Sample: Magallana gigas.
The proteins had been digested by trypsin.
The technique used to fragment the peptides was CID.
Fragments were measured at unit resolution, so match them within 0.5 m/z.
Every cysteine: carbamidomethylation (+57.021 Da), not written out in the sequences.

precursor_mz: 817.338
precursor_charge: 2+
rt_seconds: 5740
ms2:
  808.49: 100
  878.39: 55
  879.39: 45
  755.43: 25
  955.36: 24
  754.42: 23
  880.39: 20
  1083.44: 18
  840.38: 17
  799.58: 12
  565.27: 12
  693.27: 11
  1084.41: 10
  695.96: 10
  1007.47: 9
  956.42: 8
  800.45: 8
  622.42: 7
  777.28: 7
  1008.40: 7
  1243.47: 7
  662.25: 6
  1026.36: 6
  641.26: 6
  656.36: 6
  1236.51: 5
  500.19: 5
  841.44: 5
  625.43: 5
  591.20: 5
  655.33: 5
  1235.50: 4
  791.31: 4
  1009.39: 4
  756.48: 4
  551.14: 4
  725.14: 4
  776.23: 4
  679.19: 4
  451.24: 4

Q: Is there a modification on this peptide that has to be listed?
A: None to report.

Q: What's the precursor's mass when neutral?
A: It comes to 1632.661 Da, via (m/z − 1.00728) × 2.

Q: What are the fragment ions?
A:
y_3 +FER: 451.24
y_4 +N: 565.27
y_5 +Q: 693.27
y_6 +F: 840.38
y_7 +D: 955.36
y_8 +A: 1026.36
y_9 +G: 1083.44
y_10 +C: 1243.47
y_10++: 622.42
y_11++ +F: 695.96
b_4: 551.14
b_6 +GA: 679.19
b_5-NH3: 591.20
b_6-NH3: 662.25
b_7-H2O: 776.23
b_7-NH3: 777.28
precursor-H2O++: 808.49
y_6 13C: 841.44
y_7 13C: 956.42
y_9 13C: 1084.41

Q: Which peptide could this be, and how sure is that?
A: {"QDFCGADFQNFER": "very high"}

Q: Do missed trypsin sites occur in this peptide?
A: It has none.